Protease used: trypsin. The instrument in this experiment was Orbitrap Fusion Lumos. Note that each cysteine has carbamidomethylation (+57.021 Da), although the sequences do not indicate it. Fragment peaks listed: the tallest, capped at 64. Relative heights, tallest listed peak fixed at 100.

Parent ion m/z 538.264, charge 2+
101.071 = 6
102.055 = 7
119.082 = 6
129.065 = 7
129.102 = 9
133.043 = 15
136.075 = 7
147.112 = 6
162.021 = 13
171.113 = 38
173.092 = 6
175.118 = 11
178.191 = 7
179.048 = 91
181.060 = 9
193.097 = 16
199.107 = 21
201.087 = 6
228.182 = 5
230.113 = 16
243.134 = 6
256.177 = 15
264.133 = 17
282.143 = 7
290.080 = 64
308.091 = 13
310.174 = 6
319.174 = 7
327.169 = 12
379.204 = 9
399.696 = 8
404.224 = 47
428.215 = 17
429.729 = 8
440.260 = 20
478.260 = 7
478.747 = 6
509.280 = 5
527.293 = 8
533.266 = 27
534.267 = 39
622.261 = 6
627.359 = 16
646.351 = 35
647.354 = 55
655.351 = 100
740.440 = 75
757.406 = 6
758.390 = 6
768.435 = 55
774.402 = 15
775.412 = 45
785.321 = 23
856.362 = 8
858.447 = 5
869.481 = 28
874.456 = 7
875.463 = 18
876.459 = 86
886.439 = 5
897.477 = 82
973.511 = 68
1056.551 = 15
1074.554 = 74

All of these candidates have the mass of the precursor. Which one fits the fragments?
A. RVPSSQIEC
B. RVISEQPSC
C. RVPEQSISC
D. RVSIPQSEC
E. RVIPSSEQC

Which one? A, RVPSSQIEC.

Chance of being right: 0.99
Fragment matches: {"655.35": "b6", "179.05": "y1", "897.48": "b8", "740.44": "a7", "290.08": "y2-H2O", "768.44": "b7", "869.48": "a8", "440.26": "b4", "627.36": "a6", "256.18": "b2", "133.04": "imm(C(cam))", "308.09": "y2", "527.29": "b5", "102.06": "imm(E)", "319.17": "b6-H2O++", "101.07": "imm(Q)", "509.28": "b5-H2O", "228.18": "a2"}